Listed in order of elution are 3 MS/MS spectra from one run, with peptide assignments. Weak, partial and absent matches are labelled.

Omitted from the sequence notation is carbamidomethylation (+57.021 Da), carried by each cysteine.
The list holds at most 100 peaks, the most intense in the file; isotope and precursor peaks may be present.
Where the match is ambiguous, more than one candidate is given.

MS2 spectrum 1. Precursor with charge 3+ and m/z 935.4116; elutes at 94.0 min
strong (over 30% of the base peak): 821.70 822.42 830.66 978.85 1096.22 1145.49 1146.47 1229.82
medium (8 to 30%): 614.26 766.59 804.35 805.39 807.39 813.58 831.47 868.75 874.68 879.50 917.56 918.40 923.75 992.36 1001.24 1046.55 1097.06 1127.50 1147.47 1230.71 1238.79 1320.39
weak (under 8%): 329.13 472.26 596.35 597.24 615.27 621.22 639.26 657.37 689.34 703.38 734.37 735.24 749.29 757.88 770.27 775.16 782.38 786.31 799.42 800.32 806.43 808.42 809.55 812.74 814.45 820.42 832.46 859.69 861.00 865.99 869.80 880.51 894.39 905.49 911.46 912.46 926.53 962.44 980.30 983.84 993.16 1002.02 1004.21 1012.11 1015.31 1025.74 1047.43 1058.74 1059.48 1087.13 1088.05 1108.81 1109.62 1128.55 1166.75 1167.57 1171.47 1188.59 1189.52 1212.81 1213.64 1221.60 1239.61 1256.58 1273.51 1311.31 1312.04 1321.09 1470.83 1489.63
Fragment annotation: y2 329.13 | b5-NH3 597.24 | b5 614.26 | b5 M+1 615.27 | y6 689.34 | b13++ 766.59 | b7 782.38 | y7-H2O 786.31 | y7 804.35 | y7 M+1 805.39 | b14-H2O++ 821.70 | b14++ 830.66 | b8-NH3 894.39 | b8 911.46 | b8 M+1 912.46 | b17-H2O++ or b17-NH3++ 992.36 | b17++ 1001.24 | y17++ 1012.11 | y19++ 1096.22 | y10-H2O 1127.50 | y10 1145.49 | y10 M+1 1146.47 | b10-NH3 1171.47 | b22-H2O++ 1229.82 | b22++ 1238.79 | y11 1273.51 | b23++ 1320.39
Candidate peptides:
#1 QWNGQPAENYKNTQPIMN[Deamidated]TN[Deamidated]GSYF - 95%
Modified residues: deamidation on N18 and deamidation on N20
Error: -1.9 ppm

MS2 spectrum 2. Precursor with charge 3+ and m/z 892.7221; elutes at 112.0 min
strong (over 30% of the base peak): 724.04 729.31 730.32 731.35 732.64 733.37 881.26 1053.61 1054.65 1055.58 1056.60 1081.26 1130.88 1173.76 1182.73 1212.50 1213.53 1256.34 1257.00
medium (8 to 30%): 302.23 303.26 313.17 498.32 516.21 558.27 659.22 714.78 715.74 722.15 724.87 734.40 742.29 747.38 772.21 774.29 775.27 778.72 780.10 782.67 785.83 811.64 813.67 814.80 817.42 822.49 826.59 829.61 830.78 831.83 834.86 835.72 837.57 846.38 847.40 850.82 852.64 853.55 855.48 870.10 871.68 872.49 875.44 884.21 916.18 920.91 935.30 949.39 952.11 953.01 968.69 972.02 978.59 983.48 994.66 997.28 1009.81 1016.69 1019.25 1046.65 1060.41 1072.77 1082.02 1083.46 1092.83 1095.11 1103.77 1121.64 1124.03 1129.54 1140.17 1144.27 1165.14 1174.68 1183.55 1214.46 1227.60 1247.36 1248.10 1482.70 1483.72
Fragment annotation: y2 313.17 | b5 516.21 | y6 659.22 | b13++ 732.64 | b7 742.29 | y14++ or b14-H2O++ 772.21 | y7 774.29 | y7 M+1 775.27 | y15++ 853.55 | b17++ 952.11 | y19++ 1081.26 | y21++ 1173.76 | b22++ 1182.73 | y11 1212.50 | y11 M+1 1213.53 | b23++ 1256.34
Candidate peptides:
#1 ESNGQPENN[Deamidated]YKTTPPMLDSDGSFF - 45%
#2 ESNGQPEN[Deamidated]NYKTTPPMLDSDGSFF - 35%
#3 none of these - 20%
Localization is not certain.

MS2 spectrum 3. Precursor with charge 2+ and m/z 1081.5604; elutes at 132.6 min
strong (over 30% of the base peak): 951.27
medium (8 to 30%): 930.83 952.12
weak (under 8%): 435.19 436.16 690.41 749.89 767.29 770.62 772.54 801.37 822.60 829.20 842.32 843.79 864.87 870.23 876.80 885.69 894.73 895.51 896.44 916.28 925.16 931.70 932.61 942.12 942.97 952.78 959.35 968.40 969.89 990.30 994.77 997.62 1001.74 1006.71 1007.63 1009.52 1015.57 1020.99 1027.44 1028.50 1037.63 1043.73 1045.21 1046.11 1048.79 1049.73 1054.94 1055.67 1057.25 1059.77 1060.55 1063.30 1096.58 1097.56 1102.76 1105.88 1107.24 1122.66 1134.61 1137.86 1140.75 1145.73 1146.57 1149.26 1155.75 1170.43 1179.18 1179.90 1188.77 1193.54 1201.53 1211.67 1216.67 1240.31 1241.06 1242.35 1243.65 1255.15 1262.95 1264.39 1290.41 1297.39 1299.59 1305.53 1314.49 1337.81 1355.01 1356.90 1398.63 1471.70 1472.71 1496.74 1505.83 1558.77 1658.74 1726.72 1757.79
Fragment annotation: y6 690.41 | y18-H2O++ 942.12 | y18++ 951.27 | y10 1006.71 | y10 M+1 1007.63 | b9 1027.44
Candidate peptides:
#1 IFPPSDEQLKSGTASVVCLL with an M+1 precursor - 55%
#2 IFPPSDEQ[Deamidated]LKSGTASVVCLL - 25%
#3 none of these - 20%
A deamidated peptide is hard to tell from a heavier isotope of the unmodified one.

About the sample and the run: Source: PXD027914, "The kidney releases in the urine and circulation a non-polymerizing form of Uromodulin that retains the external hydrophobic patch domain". Species sampled: Homo sapiens. The study asks whether a non-polymerizing form of uromodulin that keeps the external hydrophobic patch (THP+EHP) exists in urine and serum. Uromodulin was immunoprecipitated from human urine (after removing polymerizing THP) or from serum and digested with trypsin or chymotrypsin to map its C terminus by LC-MS/MS with different fragmentation modes. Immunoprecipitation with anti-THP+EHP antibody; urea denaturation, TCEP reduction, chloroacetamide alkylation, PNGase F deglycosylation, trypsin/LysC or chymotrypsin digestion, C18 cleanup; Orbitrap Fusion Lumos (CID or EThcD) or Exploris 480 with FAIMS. Conditions of this sample: method: Orbitrap Fusion Lumos, chymotrypsin digest, CID. The digestion used chymotrypsin. The method of fragmentation was CID. Expect fragment mass errors of up to 0.5 m/z.